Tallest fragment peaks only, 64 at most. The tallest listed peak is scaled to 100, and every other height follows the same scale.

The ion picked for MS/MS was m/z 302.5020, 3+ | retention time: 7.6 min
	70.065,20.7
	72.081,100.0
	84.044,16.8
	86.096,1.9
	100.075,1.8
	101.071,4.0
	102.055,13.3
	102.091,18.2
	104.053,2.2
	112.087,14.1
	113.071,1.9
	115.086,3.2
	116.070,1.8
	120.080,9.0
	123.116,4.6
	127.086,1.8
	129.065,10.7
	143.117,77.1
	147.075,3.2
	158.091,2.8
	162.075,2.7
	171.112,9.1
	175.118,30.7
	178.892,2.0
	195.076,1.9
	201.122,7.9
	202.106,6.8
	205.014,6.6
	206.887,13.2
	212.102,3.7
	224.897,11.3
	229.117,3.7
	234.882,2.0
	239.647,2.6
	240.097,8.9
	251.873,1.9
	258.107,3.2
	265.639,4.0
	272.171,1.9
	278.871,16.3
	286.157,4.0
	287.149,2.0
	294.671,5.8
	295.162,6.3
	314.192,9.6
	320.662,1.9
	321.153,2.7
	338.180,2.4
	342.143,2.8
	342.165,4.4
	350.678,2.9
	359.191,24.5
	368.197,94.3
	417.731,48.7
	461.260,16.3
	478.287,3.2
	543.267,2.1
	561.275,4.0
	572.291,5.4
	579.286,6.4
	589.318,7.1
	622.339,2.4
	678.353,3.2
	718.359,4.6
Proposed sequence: AVEQFRR (prob. 90%)
Formula: C39H64N14O11; Calculated monoisotopic mass: 904.4879 Da; Precursor mass error: -4.1 ppm; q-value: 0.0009; Protein match: Glycogen debranching enzyme (Agl, F8VPN4); Residues: 309-315; Species: Mus musculus; Order taken from the database: E3-Q4, F5-R6
Assigned peaks: {"imm(V)": 72.081, "y5++": 368.197, "a2": 143.117, "y6++": 417.731, "y1": 175.118, "y5-H2O++": 359.191, "imm(E-H2O)": 84.044, "y3-NH3": 461.260, "imm(R-NH3)": 112.087, "imm(E)": 102.055, "y2-NH3": 314.192, "b2": 171.112, "imm(F)": 120.080, "int. EQ-H2O": 240.097, "int. VE-CO": 201.122, "y4-NH3": 589.318, "y4-NH3++": 295.162, "y5-NH3": 718.359, "int. EQFR": 561.275, "imm(Q)": 101.071, "int. VE": 229.117, "y3": 478.287, "int. EQ": 258.107, "y1-NH3": 158.091, "y3++": 239.647}

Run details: The sample analysed here came from Mus musculus. Peptides were produced with trypsin as the protease. These are HCD spectra acquired on Q Exactive.